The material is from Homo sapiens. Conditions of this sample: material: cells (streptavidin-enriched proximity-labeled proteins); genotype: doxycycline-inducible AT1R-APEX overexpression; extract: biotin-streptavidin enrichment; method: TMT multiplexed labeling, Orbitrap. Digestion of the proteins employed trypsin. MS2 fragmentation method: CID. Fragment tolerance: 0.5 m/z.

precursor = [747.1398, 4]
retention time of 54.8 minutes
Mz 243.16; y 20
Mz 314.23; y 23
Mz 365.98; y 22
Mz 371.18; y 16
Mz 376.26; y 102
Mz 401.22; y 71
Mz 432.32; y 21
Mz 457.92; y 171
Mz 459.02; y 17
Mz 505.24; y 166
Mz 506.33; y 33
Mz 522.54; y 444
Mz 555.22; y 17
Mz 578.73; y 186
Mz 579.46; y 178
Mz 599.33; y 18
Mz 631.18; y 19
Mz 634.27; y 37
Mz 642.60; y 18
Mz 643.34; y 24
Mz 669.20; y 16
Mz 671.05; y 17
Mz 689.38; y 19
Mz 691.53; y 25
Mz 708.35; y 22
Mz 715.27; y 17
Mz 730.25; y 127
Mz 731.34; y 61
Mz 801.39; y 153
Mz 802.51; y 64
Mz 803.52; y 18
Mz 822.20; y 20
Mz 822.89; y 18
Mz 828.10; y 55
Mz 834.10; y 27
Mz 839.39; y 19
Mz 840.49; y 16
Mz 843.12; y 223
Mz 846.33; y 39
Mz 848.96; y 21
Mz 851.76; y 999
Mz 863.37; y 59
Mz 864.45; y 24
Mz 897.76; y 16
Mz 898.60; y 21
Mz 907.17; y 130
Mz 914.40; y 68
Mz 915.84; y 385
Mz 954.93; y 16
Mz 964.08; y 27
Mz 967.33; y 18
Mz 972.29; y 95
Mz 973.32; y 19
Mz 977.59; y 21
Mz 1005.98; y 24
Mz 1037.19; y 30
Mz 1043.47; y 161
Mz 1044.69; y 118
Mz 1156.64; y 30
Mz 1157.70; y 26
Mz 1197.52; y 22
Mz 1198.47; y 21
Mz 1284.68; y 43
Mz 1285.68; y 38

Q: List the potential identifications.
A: [TMT6plex]-TQDGVALEIQPLNSQEGIDNEEK[TMT6plex]
ID confidence: confident

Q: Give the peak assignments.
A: y13^2+ 851.76; b8^2+ 522.54; y14^2+ 915.84; b9^2+ 578.73; b7^2+ 457.92; y2 505.24; b8 1043.47; b6 801.39; y14-NH3^2+ 907.17; b5 730.25; y1 376.26; y15^2+ 972.29; b7 914.40; b6 iso1 802.51; y5 863.37; b10 1284.68; y5-NH3 846.33; b10 iso1 1285.68; y3 634.27; y2 iso1 506.33; b9 1156.64; b9 iso1 1157.70; b11^2+ 691.53; y5 iso1 864.45; y20-H2O^2+ 1197.52; y5^2+ 432.32

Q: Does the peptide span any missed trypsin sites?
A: No missed sites.

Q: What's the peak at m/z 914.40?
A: The peak at m/z 914.40 is b7: the first 7 residues (TQDGVAL), charge 1+.

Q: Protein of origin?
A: Plasma membrane calcium-transporting ATPase 4 (ATP2B4, P23634), residues 315 to 337.